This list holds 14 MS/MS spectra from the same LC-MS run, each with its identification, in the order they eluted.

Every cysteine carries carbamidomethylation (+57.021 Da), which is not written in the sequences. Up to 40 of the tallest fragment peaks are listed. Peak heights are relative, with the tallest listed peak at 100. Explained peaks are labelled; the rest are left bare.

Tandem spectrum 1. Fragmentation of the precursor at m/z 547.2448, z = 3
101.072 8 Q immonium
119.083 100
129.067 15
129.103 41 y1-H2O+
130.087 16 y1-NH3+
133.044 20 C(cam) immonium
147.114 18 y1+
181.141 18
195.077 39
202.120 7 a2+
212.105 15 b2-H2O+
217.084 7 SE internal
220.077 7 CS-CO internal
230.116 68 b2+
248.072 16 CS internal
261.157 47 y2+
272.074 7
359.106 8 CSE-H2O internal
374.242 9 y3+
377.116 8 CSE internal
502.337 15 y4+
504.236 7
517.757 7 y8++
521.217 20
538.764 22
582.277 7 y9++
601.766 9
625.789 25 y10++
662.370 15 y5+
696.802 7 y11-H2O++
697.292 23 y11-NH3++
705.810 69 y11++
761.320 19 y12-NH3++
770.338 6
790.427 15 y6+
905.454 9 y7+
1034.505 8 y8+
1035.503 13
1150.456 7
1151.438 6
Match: TQCSEEDQCKINK (confident, 99%)
Molecular formula: C63H106N20O27S2
Error: +9.0 ppm
Matched intensity: 65%

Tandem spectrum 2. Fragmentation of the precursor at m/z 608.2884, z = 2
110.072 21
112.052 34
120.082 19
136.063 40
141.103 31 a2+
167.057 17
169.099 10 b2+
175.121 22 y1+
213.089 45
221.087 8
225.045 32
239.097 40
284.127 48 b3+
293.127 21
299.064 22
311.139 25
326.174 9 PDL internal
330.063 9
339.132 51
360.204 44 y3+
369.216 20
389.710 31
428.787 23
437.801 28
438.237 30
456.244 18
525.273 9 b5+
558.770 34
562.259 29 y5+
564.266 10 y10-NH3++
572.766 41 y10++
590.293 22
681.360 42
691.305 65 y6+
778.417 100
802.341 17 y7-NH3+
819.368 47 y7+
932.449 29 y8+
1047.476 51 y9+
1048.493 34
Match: APDLQESDGQR (confident, 99%)
Molecular formula: C48H78N16O21
Error: +7.8 ppm
Matched intensity: 38%

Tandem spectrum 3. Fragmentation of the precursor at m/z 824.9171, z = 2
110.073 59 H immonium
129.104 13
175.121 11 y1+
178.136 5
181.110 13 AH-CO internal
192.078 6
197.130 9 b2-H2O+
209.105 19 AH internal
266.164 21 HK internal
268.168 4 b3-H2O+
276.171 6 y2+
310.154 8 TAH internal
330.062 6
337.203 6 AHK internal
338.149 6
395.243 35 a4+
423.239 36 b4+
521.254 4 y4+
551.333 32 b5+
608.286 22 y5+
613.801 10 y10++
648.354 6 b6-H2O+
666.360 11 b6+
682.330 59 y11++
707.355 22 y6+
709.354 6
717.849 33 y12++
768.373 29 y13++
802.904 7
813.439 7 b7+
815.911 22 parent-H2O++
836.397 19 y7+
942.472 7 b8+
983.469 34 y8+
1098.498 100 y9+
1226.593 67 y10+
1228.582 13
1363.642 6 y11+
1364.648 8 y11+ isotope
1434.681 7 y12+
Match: ITAHKDFEVSMNTR (confident, 99%)
Molecular formula: C70H113N21O23S
Error: +9.6 ppm
Matched intensity: 92%

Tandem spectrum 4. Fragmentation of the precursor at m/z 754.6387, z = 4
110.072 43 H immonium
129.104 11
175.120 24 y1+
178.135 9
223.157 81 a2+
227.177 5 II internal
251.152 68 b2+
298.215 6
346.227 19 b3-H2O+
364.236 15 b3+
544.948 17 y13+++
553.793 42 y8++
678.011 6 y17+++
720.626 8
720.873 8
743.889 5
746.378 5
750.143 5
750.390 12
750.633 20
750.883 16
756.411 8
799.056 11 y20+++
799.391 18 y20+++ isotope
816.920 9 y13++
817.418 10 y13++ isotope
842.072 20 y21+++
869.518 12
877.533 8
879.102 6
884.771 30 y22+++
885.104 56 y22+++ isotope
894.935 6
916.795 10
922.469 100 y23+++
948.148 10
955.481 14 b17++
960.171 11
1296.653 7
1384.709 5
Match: HIIKEYAENIGDGRSPEFRENEQKR (probable, 90%)
Molecular formula: C129H203N41O43
Error: +9.9 ppm
Matched intensity: 75%

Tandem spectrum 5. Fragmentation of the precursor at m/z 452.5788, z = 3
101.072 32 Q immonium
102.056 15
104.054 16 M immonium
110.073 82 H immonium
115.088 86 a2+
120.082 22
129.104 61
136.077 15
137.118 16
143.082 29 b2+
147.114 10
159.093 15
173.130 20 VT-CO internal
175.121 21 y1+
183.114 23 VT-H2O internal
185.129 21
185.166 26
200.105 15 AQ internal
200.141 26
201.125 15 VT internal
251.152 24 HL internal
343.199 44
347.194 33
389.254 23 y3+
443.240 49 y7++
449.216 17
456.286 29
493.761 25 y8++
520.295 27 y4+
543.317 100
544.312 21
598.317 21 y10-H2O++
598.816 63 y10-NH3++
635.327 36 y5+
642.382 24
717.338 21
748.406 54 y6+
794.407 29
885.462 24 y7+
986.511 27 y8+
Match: AAQVTHLDMTIR (confident, 99%)
Molecular formula: C57H98N18O18S
Error: +8.7 ppm
Matched intensity: 57%

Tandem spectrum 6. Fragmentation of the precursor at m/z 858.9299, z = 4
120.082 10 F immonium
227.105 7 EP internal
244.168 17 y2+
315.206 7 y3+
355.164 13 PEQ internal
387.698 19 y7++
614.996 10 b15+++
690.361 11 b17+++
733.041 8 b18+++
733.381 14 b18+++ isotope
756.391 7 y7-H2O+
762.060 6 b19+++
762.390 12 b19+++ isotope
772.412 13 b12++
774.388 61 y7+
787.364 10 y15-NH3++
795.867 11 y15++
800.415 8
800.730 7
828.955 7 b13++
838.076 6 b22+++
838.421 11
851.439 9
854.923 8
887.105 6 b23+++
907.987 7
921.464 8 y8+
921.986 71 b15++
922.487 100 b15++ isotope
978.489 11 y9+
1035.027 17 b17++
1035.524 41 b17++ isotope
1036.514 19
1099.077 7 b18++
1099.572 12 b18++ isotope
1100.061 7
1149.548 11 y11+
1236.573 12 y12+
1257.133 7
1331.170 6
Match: REYKPKPREPFDLGEPEQSNGGFPCTTAPK (probable, 90%)
Molecular formula: C151H230N42O48S
Error: +9.8 ppm
Matched intensity: 86%

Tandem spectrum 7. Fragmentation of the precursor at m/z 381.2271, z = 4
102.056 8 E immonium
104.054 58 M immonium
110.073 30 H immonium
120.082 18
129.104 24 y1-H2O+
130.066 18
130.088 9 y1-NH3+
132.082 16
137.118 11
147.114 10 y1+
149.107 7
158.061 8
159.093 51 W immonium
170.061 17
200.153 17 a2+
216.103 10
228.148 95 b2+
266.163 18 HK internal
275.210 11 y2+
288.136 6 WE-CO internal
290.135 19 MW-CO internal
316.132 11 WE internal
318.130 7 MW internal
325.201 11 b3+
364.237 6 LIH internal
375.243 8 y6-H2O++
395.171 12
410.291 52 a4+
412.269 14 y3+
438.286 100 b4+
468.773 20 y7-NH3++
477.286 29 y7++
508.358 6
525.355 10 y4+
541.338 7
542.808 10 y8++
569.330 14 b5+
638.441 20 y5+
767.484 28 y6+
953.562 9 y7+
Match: RAPLMWELIHKK (confident, 99%)
Molecular formula: C71H116N20O15S
Error: +9.4 ppm
Matched intensity: 84%

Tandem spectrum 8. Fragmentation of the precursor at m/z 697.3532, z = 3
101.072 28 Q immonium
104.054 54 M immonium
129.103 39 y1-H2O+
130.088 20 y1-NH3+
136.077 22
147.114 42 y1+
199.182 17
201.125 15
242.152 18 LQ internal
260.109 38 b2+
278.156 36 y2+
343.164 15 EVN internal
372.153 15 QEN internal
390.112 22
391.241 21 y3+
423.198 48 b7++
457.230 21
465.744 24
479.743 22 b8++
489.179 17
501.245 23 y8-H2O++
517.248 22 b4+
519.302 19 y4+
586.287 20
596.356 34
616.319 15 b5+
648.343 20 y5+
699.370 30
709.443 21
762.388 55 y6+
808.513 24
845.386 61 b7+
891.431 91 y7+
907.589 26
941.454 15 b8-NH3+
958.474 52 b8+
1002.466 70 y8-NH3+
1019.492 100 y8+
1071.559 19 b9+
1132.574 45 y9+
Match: MQKEVNDLLQENEQLMK (confident, 99%)
Molecular formula: C87H148N24O31S2
Error: +9.3 ppm
Matched intensity: 77%

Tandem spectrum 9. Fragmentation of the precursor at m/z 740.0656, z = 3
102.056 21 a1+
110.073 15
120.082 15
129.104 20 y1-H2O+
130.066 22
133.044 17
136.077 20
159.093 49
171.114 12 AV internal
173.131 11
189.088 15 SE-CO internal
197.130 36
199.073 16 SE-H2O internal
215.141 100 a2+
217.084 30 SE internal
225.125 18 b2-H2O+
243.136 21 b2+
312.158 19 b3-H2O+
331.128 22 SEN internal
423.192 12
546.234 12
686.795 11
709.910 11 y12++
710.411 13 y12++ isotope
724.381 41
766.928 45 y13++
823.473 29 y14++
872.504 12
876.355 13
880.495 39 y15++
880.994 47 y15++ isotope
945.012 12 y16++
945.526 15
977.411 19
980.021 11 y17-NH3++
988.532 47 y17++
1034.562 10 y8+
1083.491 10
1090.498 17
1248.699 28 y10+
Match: ELSENINAVTLMKEELKEK (probable, 90%)
Molecular formula: C95H164N24O34S
Error: +8.4 ppm
Matched intensity: 63%

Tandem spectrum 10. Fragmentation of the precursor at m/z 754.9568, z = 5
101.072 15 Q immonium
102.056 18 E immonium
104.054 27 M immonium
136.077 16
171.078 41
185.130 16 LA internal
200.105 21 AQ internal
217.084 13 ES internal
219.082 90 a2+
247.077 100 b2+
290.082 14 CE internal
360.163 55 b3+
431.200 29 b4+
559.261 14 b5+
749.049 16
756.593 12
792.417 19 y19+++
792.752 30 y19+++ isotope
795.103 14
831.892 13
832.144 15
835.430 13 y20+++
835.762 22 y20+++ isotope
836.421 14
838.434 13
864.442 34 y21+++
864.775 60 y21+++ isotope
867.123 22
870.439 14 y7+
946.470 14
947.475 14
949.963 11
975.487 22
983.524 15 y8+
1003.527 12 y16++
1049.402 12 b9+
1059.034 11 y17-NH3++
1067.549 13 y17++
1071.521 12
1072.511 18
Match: DMLAQCESNMSELQQLQNEKCHLLVEHETQK (probable, 90%)
Molecular formula: C154H252N46O56S4
Error: +8.2 ppm
Matched intensity: 71%

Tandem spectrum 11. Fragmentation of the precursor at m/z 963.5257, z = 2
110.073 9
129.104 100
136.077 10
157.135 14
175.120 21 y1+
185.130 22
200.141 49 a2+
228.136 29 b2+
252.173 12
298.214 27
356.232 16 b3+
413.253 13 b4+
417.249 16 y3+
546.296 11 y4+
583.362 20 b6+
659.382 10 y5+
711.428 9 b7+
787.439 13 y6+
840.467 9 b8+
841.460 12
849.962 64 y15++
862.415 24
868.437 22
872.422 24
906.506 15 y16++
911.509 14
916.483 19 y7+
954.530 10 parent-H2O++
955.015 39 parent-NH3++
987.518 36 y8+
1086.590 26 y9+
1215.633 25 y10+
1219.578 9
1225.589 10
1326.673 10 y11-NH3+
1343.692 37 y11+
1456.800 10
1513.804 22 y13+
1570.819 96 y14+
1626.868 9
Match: NLKGGLQEVAEQLELER (confident, 99%)
Molecular formula: C82H140N24O29
Error: +7.8 ppm
Matched intensity: 65%

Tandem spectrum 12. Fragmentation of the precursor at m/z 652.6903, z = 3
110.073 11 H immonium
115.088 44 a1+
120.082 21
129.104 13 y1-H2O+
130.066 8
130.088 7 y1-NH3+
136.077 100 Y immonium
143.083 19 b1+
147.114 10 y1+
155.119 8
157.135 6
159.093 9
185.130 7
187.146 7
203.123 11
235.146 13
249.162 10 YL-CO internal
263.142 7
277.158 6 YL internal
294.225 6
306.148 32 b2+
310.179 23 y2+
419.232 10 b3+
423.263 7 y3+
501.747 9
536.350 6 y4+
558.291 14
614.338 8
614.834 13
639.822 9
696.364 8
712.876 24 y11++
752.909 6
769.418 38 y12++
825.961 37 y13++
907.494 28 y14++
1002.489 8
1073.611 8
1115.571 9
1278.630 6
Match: [+43.0058]-VYLLYRPGHYDILYK (confident, 99%)
Molecular formula: C95H138N22O23
Error: +9.5 ppm
Matched intensity: 68%

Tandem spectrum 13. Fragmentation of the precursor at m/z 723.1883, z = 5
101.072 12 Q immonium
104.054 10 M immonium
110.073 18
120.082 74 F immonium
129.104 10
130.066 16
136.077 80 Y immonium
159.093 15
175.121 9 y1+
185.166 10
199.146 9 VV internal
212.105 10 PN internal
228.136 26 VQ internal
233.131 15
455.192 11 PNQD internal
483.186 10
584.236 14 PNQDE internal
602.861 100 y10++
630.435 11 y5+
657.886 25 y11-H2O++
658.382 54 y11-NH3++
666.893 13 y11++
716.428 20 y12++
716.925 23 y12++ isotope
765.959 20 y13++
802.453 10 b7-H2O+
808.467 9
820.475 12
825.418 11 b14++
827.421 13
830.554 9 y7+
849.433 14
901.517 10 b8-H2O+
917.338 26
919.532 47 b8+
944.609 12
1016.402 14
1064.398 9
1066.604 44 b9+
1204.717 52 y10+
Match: KLVQTYSVFPNQDEMSDVVVQPYNSLLTLKR (probable, 90%)
Molecular formula: C162H259N41O50S
Error: +9.6 ppm
Matched intensity: 77%

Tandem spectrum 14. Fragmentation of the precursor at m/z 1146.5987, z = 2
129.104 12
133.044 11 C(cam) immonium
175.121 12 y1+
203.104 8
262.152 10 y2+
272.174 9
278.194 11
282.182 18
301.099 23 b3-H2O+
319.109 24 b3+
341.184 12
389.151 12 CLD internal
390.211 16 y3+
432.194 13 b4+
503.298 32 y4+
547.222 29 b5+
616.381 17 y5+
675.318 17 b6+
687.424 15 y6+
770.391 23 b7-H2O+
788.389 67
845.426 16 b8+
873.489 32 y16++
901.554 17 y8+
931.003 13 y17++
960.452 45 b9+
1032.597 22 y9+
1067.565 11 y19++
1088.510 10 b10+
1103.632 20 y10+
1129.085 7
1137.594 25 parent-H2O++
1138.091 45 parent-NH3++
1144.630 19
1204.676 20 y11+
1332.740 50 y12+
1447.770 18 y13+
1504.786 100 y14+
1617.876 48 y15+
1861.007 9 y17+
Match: ASCLDKLGDQTAMITAILQSR (confident, 99%)
Molecular formula: C95H166N28O33S2
Error: +9.4 ppm
Matched intensity: 82%

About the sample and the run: This one is from Homo sapiens. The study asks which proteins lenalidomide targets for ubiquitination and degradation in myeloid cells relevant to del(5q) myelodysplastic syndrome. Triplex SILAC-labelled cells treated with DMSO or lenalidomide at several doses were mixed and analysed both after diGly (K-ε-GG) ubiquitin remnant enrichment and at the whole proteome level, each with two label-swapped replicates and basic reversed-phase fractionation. The proteins had been digested by trypsin. Fragmentation was done with HCD.